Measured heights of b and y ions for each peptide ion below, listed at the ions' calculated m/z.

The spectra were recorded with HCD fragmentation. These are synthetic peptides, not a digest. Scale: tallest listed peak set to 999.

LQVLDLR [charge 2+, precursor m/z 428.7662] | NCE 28
175.119 <77> y1; 242.150 <525> b2; 258.661 <23> y4++; 288.203 <490> y2
341.218 <70> b3; 372.224 <33> y6++; 403.230 <103> y3; 516.314 <290> y4
615.382 <999> y5; 743.441 <126> y6

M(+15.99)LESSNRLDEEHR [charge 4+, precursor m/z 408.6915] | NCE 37
156.593 <158> y2++; 175.119 <999> y1; 312.178 <623> y2; 441.220 <179> y3
477.741 <20> y7++; 534.763 <103> y8++; 570.263 <252> y4; 578.279 <271> y9++
621.795 <326> y10++; 685.290 <179> y5; 686.316 <135> y11++; 798.374 <87> y6

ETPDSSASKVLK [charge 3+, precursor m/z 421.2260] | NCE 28
147.113 <686> y1; 231.098 <101> b2; 260.197 <188> y2; 359.265 <63> y3
467.764 <337> y9++; 516.290 <999> y10++; 574.392 <89> y5; 645.429 <99> y6
732.461 <170> y7; 819.493 <330> y8; 934.520 <277> y9

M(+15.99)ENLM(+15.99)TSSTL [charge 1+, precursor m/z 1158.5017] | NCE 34
233.150 <41> y2; 277.085 <822> b2; 391.128 <999> b3; 504.212 <976> b4
508.261 <28> y5; 651.248 <220> b5; 655.297 <40> y6; 752.295 <68> b6

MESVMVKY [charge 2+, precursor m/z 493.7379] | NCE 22
182.081 <291> y1; 261.090 <586> b2; 310.176 <212> y2; 348.122 <88> b3
403.201 <16> b7++; 409.245 <72> y3; 447.191 <34> b4; 540.285 <202> y4
578.231 <55> b5; 639.353 <109> y5; 677.300 <78> b6; 726.385 <999> y6
855.428 <368> y7

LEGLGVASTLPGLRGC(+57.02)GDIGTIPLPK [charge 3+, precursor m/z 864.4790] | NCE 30
147.113 <55> y1; 243.134 <286> b2; 244.166 <611> y2; 300.155 <566> b3
413.239 <67> b4; 454.302 <498> y4; 470.261 <62> b5; 567.386 <29> y5
569.329 <75> b6; 640.366 <23> b7; 668.434 <16> y6; 692.374 <16> y13++
725.456 <30> y7; 727.398 <17> b8; 777.427 <32> y15++; 825.953 <517> y16++
838.540 <89> y8; 882.495 <121> y17++; 933.019 <217> y18++; 976.535 <457> y19++
1012.054 <999> y20++; 1061.588 <176> y21++; 1069.567 <22> b22++; 1090.099 <534> y22++
1146.641 <39> y23++; 1175.152 <211> y24++; 1227.640 <29> y12; 1239.673 <23> y25++
1650.900 <21> y16

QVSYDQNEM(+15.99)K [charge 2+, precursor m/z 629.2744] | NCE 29
147.113 <142> y1; 228.134 <260> b2; 294.148 <226> y2; 315.166 <34> b3
423.191 <36> y3; 472.195 <122> y7++; 515.711 <30> y8++; 537.234 <184> y4
593.257 <24> b5; 665.292 <224> y5; 780.319 <645> y6; 943.383 <192> y7
1030.415 <999> y8; 1129.483 <75> y9

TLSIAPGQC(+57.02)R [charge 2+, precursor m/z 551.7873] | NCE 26
215.139 <505> b2; 302.171 <229> b3; 309.145 <42> y5++; 344.663 <41> y6++
415.255 <38> b4; 486.292 <113> b5; 520.230 <32> y4; 617.282 <999> y5
688.320 <376> y6; 801.404 <44> y7; 888.436 <289> y8

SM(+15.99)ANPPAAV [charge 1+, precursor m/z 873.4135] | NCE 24
235.075 <7> b2; 306.112 <4> b3; 357.213 <9> y4; 420.155 <51> b4
454.266 <999> y5; 517.208 <75> b5; 568.309 <70> y6; 614.260 <12> b6
639.346 <36> y7; 685.297 <107> b7; 756.334 <204> b8

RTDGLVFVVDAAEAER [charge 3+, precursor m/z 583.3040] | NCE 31
175.119 <137> y1; 288.143 <6> y5++; 304.162 <44> y2; 321.682 <42> b6++
373.183 <48> b3; 375.199 <164> y3; 395.216 <136> b7++; 430.204 <34> b4
430.709 <10> y8++; 444.751 <120> b8++; 494.285 <30> b9++; 504.241 <228> y4
543.289 <249> b5; 551.798 <42> b10++; 575.278 <433> y5; 587.317 <8> b11++
642.357 <860> b6; 646.315 <512> y6; 722.875 <11> b14++; 745.878 <15> y14++
761.342 <867> y7; 789.425 <999> b7; 796.402 <7> y15++; 860.411 <549> y8
888.494 <497> b8; 959.479 <123> y9; 987.562 <33> b9; 1102.589 <51> b10
1106.548 <45> y10; 1173.626 <11> b11

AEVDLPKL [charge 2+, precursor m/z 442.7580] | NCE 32
132.102 <28> y1; 201.087 <602> b2; 260.197 <150> y2; 300.155 <26> b3
342.718 <10> y6++; 357.250 <999> y3; 415.182 <26> b4; 470.334 <193> y4
528.266 <4> b5; 585.361 <237> y5; 684.429 <291> y6; 813.472 <42> y7

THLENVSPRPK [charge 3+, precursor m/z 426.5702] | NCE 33
147.113 <34> y1; 239.114 <338> b2; 241.124 <19> b4++; 244.166 <50> y2
249.163 <79> y4++; 292.679 <84> y5++; 298.145 <33> b5++; 352.198 <165> b3
391.196 <28> b7++; 400.267 <31> y3; 481.241 <162> b4; 497.319 <999> y4
520.298 <31> y9++; 584.352 <490> y5; 595.283 <553> b5; 683.420 <22> y6
694.352 <168> b6; 797.463 <40> y7

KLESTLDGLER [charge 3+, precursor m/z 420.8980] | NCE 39
175.119 <767> y1; 209.126 <25> y3++; 242.186 <83> b2; 304.162 <485> y2
371.229 <110> b3; 417.246 <122> y3; 458.261 <50> b4; 474.267 <999> y4
479.266 <10> b9++; 559.309 <193> b5; 589.294 <724> y5; 672.393 <13> b6
702.378 <42> y6